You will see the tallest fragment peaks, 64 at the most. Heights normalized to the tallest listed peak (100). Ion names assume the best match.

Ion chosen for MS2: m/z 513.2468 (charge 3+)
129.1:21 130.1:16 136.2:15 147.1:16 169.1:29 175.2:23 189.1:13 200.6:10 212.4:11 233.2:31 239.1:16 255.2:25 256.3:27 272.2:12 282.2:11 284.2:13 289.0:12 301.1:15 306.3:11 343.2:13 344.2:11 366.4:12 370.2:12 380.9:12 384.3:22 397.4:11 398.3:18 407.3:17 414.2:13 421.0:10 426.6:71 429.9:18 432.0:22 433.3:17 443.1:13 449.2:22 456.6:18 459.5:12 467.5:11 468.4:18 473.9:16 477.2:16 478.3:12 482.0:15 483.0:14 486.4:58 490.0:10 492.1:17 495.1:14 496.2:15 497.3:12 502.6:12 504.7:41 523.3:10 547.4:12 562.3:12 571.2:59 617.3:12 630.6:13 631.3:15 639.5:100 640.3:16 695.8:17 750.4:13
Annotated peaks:
639.5,y11++
426.6,y11+++
571.2,y10++
233.2,a2
175.2,y1
398.3,b3
695.8,y12++
343.2,y3
414.2,y4
272.2,y2
Peptide: M[+15.9949]LHDNRDEPAAPR
Estimated probability: 99%
Theoretical neutral mass: 1536.7103 Da
Share of listed intensity explained: 29%
Cleavages seen: 7 of 12
Taxon: Rattus norvegicus
Neutral mass: 1536.719 Da
Order taken from the database: D4-P9

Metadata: The sample was sourced from Rattus norvegicus. Ventral tegmental area tissue was lysed in RIPA buffer; 100 µg protein was run on SDS-PAGE, each lane cut into 7 slices, in-gel trypsin digested and C18 desalted. NanoLC-ESI-MS/MS in positive mode on an Orbitrap Fusion Lumos; label-free quantification in Progenesis QI. Sample details: strain: Sprague Dawley; material: ventral tegmental area tissue; extract: RIPA lysate, SDS-PAGE in-gel trypsin digest. Recorded on Orbitrap Fusion Lumos. The fragment scans are low resolution (about ±0.5 m/z).